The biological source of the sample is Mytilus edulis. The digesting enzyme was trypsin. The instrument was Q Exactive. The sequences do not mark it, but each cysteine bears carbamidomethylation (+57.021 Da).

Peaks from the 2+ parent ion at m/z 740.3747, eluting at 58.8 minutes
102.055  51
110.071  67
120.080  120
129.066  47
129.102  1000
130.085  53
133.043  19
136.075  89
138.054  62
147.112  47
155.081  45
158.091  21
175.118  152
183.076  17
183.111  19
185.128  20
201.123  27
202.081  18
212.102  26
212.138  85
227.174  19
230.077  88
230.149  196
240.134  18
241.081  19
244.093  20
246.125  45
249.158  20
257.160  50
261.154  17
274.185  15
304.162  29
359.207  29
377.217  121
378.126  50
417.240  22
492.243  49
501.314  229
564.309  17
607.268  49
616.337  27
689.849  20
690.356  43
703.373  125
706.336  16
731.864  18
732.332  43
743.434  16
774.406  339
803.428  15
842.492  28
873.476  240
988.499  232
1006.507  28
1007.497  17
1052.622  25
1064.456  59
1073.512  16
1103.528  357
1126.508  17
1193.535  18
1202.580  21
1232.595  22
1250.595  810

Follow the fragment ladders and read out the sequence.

Precursor m/z 740.3747, charge 2+, neutral mass 1478.735 Da.

From the C-terminus, the y series, with water plus one proton (19.018) as its origin:
y1 175.118: +156.100 = R
y2 274.185: +99.067 = V
y4 501.314: +227.129 = a gap that may be A + R, or L/I + N, or Q + V (this step gives no order)
y5 616.337: +115.023 = D
y6 703.373: +87.036 = S
y7 774.406: +71.033 = A
y8 873.476: +99.070 = V
y9 988.499: +115.023 = D
y10 1103.528: +115.029 = D
y11 1250.595: +147.067 = F
Mass difference, last y ion to MH+: 229.15 = a gap that may be K + T (this step gives no order)

Start at 1.007 (a proton) and follow the b series from the N-terminus:
b2 230.149: +229.142 = a gap that may be K + T (this step gives no order)
b3 377.217: +147.068 = F
b4 492.243: +115.026 = D
b5 607.268: +115.025 = D
b6 706.336: +99.068 = V

The steps fix [229.142]FDDVASD[227.129]VR, where a mass stands for residues that they leave open.

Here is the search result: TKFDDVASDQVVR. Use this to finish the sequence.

TK weighs 229.143, for the gap of 229.142.
QV weighs 227.127, for the gap of 227.129.
Peptide mass: 1478.737 Da (calculated).

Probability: 99%
Fragment ions: y11 1250.595 | y10 1103.528 | y7 774.406 | y8 873.476 | y9 988.499 | y4 501.314 | b2 230.149 | y1 175.118 | y6 703.373 | b3 377.217 | immonium F 120.080 | b2-H2O 212.138 | y2-NH3 257.160 | FDD internal 378.126 | b4 492.243 | b5 607.268 | b3-H2O 359.207 | y5 616.337 | y11-H2O 1232.595 | y1-NH3 158.091 | DQ internal 244.093 | y12++ 689.849 | precursor-NH3++ 731.864 | b6 706.336 | y2 274.185